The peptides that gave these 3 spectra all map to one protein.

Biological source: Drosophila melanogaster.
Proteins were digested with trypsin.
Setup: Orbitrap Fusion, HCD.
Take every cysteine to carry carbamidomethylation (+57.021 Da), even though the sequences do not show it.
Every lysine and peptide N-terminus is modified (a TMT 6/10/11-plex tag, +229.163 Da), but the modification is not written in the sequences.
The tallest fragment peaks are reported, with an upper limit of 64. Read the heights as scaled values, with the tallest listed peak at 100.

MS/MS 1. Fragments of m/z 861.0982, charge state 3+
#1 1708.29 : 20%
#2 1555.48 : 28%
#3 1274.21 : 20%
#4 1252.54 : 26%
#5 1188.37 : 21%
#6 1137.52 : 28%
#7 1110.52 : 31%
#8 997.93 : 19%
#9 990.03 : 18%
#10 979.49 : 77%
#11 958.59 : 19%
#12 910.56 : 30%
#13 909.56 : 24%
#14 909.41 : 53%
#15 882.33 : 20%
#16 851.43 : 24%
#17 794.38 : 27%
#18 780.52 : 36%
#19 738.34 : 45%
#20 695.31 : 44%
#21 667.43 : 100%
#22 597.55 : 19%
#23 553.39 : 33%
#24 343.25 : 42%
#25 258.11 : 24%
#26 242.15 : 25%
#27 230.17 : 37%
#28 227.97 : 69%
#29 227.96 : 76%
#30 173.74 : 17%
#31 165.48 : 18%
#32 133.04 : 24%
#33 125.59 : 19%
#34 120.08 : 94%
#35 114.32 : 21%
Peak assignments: 120.08 = imm. F, 133.04 = imm. C(cam), 230.17 = cleaved tag, 343.25 = b1, 553.39 = b3, 667.43 = b4, 695.31 = y6, 780.52 = b5, 794.38 = y7, 909.41 = y8, 909.56 = b6, 1137.52 = y10, 1252.54 = y11
Best candidate: LPLNIECFLDDIDVSSSMQR
Confidence in the match: very strong, 99%

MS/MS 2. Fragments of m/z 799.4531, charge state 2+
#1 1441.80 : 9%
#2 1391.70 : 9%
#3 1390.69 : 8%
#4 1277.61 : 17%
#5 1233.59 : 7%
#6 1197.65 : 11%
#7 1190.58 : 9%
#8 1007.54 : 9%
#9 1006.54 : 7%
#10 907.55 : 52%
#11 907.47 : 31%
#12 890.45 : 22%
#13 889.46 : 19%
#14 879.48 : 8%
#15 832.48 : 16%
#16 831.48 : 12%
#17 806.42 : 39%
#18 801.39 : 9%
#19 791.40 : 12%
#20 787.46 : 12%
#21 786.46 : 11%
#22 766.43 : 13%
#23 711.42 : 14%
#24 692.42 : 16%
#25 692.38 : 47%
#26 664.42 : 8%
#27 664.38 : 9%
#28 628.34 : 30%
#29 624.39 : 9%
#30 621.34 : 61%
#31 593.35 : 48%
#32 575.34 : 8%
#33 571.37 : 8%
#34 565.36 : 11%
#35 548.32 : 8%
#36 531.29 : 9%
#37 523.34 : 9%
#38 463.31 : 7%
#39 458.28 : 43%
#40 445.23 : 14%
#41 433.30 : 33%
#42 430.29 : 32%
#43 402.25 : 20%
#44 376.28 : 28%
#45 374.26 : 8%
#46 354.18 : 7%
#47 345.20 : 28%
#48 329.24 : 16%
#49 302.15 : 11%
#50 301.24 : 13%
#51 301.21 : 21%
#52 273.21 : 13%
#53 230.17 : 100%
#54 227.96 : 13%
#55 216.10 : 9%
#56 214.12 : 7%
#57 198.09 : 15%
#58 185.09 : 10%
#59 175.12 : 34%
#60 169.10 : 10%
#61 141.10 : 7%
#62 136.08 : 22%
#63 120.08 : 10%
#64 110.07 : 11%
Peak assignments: 120.08 = imm. F, 230.17 = cleaved tag, 273.21 = a1, 301.21 = b1, 374.26 = a2, 376.28 = y1, 402.25 = b2, 433.30 = y2, 548.32 = y3, 766.43 = y5, 832.48 = b6
Best candidate: ATPSFVAFDGK
Confidence in the match: very strong, 99%

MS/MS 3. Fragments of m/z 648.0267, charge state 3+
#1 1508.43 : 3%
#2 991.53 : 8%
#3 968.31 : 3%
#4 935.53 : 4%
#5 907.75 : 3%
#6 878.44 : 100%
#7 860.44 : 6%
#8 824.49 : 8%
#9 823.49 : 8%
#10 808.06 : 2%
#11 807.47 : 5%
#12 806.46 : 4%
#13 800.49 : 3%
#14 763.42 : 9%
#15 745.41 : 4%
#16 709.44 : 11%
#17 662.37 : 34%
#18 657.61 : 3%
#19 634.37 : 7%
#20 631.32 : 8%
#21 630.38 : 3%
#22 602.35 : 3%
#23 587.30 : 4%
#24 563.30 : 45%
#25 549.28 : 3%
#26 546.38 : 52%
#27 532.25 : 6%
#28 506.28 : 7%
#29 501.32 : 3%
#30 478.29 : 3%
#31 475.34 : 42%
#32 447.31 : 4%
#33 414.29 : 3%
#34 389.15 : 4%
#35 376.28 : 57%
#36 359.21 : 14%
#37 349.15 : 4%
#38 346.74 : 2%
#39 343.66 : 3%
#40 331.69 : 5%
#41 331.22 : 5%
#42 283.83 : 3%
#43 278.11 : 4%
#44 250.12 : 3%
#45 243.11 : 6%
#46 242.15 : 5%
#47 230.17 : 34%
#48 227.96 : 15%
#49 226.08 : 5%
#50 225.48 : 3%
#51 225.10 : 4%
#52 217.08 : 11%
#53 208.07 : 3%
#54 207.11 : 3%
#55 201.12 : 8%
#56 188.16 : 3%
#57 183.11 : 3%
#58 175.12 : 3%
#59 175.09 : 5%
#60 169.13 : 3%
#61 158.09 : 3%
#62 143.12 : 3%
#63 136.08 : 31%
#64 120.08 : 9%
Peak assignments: 120.08 = imm. F, 136.08 = imm. Y, 183.11 = internal-VT-H2O, 201.12 = internal-VT, 217.08 = internal-TD, 230.17 = cleaved tag, 242.15 = internal-IQ, 243.11 = internal-QN, 250.12 = internal-NY-CO, 278.11 = internal-NY, 331.22 = a1, 349.15 = internal-NYA, 359.21 = b1, 376.28 = y1, 475.34 = y2, 478.29 = a2, 506.28 = b2, 546.38 = y3, 563.30 = b3, 634.37 = a4, 662.37 = b4, 709.44 = y4, 745.41 = b5-H2O, 763.42 = b5, 806.46 = y5-NH3, 823.49 = y5, 824.49 = y5 iso1, 860.44 = b6-H2O, 878.44 = b6, 991.53 = b7
Best candidate: EFGVTDIQNYAVK
Confidence in the match: very strong, 99%

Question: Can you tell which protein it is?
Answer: Hsc70Cb, isoform G (Hsp110, M9MSL3).

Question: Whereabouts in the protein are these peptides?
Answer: ATPSFVAFDGK (34-44), LPLNIECFLDDIDVSSSMQR (281-300), EFGVTDIQNYAVK (388-400).

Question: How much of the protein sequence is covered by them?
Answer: The sequence coverage is 44 of 836 residues, equal to 5%.